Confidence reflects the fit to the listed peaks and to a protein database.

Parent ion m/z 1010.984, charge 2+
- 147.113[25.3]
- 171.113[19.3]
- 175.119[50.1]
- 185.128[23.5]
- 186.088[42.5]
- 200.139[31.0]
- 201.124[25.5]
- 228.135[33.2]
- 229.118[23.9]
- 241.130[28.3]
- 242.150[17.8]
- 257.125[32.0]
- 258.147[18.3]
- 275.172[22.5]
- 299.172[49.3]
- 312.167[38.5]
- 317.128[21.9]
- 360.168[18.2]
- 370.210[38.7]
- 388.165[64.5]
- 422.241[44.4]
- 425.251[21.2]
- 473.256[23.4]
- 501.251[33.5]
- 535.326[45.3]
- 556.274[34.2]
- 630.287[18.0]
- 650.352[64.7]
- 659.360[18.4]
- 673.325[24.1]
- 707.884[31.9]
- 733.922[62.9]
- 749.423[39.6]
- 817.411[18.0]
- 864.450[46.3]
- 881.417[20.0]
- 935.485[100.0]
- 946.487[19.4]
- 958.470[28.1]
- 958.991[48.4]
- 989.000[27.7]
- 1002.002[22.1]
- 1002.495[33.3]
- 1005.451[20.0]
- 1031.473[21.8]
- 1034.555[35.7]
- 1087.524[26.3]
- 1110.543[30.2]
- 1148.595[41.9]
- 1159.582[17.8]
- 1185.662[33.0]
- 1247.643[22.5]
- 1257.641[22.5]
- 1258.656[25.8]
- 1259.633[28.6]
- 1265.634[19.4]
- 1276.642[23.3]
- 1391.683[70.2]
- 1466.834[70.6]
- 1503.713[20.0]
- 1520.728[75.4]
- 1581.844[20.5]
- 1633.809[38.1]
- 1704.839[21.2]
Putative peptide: GGAMALEDQNVADVDLFQK [0.99]
Formula: C86H137N23O31S; Theoretical neutral mass: 2019.9572 Da; Explained intensity: 51%; Backbone bonds with an ion: 15 of 18; Precursor neutral mass: 2019.953 Da
Peak labels:
- 147.113[25.3] (y1)
- 171.113[19.3] (VA internal)
- 175.119[50.1] (unassigned)
- 185.128[23.5] (AL internal)
- 186.088[42.5] (b3)
- 200.139[31.0] (unassigned)
- 201.124[25.5] (DL-CO internal)
- 228.135[33.2] (unassigned)
- 229.118[23.9] (DL internal)
- 241.130[28.3] (unassigned)
- 242.150[17.8] (unassigned)
- 257.125[32.0] (unassigned)
- 258.147[18.3] (y2-NH3)
- 275.172[22.5] (y2)
- 299.172[49.3] (unassigned)
- 312.167[38.5] (unassigned)
- 317.128[21.9] (b4)
- 360.168[18.2] (a5)
- 370.210[38.7] (unassigned)
- 388.165[64.5] (b5)
- 422.241[44.4] (y3)
- 425.251[21.2] (unassigned)
- 473.256[23.4] (a6)
- 501.251[33.5] (b6)
- 535.326[45.3] (y4)
- 556.274[34.2] (unassigned)
- 630.287[18.0] (b7)
- 650.352[64.7] (y5)
- 659.360[18.4] (unassigned)
- 673.325[24.1] (unassigned)
- 707.884[31.9] (unassigned)
- 733.922[62.9] (unassigned)
- 749.423[39.6] (y6)
- 817.411[18.0] (y14^2)
- 864.450[46.3] (y7)
- 881.417[20.0] (unassigned)
- 935.485[100.0] (y8)
- 946.487[19.4] (unassigned)
- 958.470[28.1] (unassigned)
- 958.991[48.4] (unassigned)
- 989.000[27.7] (unassigned)
- 1002.002[22.1] (unassigned)
- 1002.495[33.3] (unassigned)
- 1005.451[20.0] (unassigned)
- 1031.473[21.8] (unassigned)
- 1034.555[35.7] (y9)
- 1087.524[26.3] (unassigned)
- 1110.543[30.2] (unassigned)
- 1148.595[41.9] (y10)
- 1159.582[17.8] (unassigned)
- 1185.662[33.0] (unassigned)
- 1247.643[22.5] (unassigned)
- 1257.641[22.5] (unassigned)
- 1258.656[25.8] (y11-H2O)
- 1259.633[28.6] (y11-NH3)
- 1265.634[19.4] (unassigned)
- 1276.642[23.3] (unassigned)
- 1391.683[70.2] (y12)
- 1466.834[70.6] (unassigned)
- 1503.713[20.0] (y13-NH3)
- 1520.728[75.4] (y13)
- 1581.844[20.5] (unassigned)
- 1633.809[38.1] (y14)
- 1704.839[21.2] (y15)

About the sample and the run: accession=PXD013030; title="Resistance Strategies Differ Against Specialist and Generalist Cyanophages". Sample details: organism: Synechococcus; treatment: cyanophage infection. Proteins were digested with trypsin. Measured on Q Exactive (HCD).